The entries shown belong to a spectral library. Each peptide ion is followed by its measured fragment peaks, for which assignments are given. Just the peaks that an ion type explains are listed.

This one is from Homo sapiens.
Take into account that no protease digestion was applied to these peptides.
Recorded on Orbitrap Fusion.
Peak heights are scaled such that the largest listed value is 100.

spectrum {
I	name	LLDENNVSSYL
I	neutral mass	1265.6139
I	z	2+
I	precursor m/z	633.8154
    Product m/z    norm. int. %             ion
        136.076             100      Y immonium
       1117.518              61         b10-H2O
        798.400              61              b7
       1135.527              46             b10
        972.463              44              b9
        295.166              37              y2
        954.453              36          b9-H2O
        469.230              34              y4
       1266.626              28            prec
        132.102              26              y1
        781.373              24          b7-NH3
        699.331              23              b6
        885.431              17              b8
        223.108              14       int SY-CO
        199.181              13              a2
       1118.505              12         b10-NH3
        682.305               8          b6-NH3
        473.162               8        int DENN
        251.103               8          int SY
        382.198               8              y3
       1107.531               7             a10
        625.305               7     prec-NH3^2+
        227.176               6              b2
        568.267               6          b5-NH3
        320.124               6     int SSY-H2O
        868.408               5          b8-NH3
        338.135               5         int SSY
        867.420               5          b8-H2O
        245.077               4          int DE
}
Match probability: 0.99

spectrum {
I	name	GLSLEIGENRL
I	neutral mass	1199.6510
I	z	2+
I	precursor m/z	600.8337
    Product m/z    norm. int. %             ion
       1200.659             100            prec
        588.311              38              y5
        701.394              33              y6
        830.437              32              y7
        173.128              13       int LS-CO
         86.096              13    L/I immonium
       1030.553              13              y9
       1069.567              12             b10
        143.117              10              a2
        943.521               8              y8
        201.123               7          int LS
        402.247               7              y3
        613.355               6              b6
        171.112               5              b2
        531.288               4              y4
        258.145               4              b3
        240.134               4          b3-H2O
        515.781               4           y9^2+
        482.261               4          b5-H2O
        500.271               3              b5
        812.427               3          y7-H2O
        353.218               3          b4-H2O
        330.166               2         int SLE
}
Match probability: 0.99

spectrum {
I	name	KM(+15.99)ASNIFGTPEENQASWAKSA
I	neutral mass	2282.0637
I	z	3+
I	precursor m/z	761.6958
    Product m/z    norm. int. %             ion
       2283.068             100            prec
       1317.605              46             y12
       2106.990              25             b19
        966.472              19              b9
       1978.896              16             b18
       2194.022              11             b20
       1907.856              11             b17
        661.333               7              b6
        120.080               7      F immonium
        305.182               5              y3
        808.401               4              b7
        376.219               4              y4
        720.369               4              y7
       1721.788               4             b16
        649.331               4              y6
        865.424               4              b8
       1622.743               3             y15
       1634.750               3             b15
        227.102               3          int PE
        548.250               2              b5
        200.139               2          int AK
        177.087               2              y2
        948.463               2          b9-H2O
        755.691               2     prec-H2O^3+
        597.336               2        b6-CH4SO
        902.470               2        b9-CH4SO
        562.299               2              y5
        962.467               2              y9
        433.216               2           b8^2+
        356.144               2         int PEE
       1091.509               2             y10
}
Match probability: 0.99

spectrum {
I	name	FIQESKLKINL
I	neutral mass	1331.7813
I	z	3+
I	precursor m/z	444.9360
    Product m/z    norm. int. %             ion
        120.081             100      F immonium
       1072.637              78              y9
        233.165              46              a2
       1186.724              26     y10 isotope
       1185.721              25             y10
        815.533              15              y7
        527.817              14       y9-H2O^2+
        261.160              10              b2
        600.409               7              y5
        246.145               6              y2
        487.324               6              y4
        229.119               6          y2-NH3
}
Match probability: 0.99